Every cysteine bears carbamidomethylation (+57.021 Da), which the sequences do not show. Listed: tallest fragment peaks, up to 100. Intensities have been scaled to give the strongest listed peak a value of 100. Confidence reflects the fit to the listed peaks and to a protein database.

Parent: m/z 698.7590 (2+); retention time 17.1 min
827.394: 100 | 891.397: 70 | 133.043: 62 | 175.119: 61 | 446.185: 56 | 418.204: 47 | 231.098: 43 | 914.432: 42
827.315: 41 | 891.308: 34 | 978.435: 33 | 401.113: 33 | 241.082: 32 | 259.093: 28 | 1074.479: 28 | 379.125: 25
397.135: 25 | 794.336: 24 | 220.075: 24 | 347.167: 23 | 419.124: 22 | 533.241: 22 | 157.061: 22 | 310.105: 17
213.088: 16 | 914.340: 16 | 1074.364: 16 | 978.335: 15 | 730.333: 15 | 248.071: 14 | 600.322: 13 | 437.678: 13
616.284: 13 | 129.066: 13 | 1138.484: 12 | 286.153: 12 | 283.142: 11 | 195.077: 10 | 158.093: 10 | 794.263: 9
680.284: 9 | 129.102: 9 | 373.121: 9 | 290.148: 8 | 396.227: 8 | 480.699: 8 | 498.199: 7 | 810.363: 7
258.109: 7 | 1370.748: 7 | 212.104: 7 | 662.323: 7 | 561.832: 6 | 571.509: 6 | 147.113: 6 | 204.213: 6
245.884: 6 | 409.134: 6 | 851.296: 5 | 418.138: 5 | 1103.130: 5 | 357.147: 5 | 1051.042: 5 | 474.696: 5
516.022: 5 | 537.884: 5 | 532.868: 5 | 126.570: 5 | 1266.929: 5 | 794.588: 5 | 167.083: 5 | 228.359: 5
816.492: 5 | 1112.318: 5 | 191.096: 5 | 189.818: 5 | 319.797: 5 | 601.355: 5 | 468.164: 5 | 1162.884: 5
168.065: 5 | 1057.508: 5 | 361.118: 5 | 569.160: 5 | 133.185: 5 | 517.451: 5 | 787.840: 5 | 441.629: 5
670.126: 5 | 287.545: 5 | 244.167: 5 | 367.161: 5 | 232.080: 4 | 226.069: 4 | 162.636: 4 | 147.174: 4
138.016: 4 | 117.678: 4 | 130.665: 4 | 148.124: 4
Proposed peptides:
- EECSPNM(+15.99)DAGDR (0.99)
PTMs: oxidation on M7 | Elemental formula: C51H81N17O25S2 | Matched intensity: 31% | Bonds covered: 7 of 11 | Protein match: Ras-related protein Rab-20 (RAB20, Q9NX57) | Protein positions: 129-140 | Neutral mass: 1395.503 Da | Stretches of unproven order: P5-D8
Ions assigned:
imm C(cam)	133.043
y1-NH3	158.093
y1	175.119
a2	231.098
b2-H2O	241.082
b2	259.093
y2	290.148
y3	347.167
b3-H2O	401.113
y4	418.204
b3	419.124
y8-NH3²⁺	437.678
y8²⁺	446.185
y9-H2O²⁺	480.699

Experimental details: The sample analysed here came from Homo sapiens. Conditions of this sample: clinical group: histologically normal; time: adult; material: adrenal gland; extract: SDS-PAGE gel protein fractionation; method: gel fractionation, LTQ Orbitrap Elite; fraction: 18. Peptides were produced with trypsin as the protease. Fragmentation type: HCD.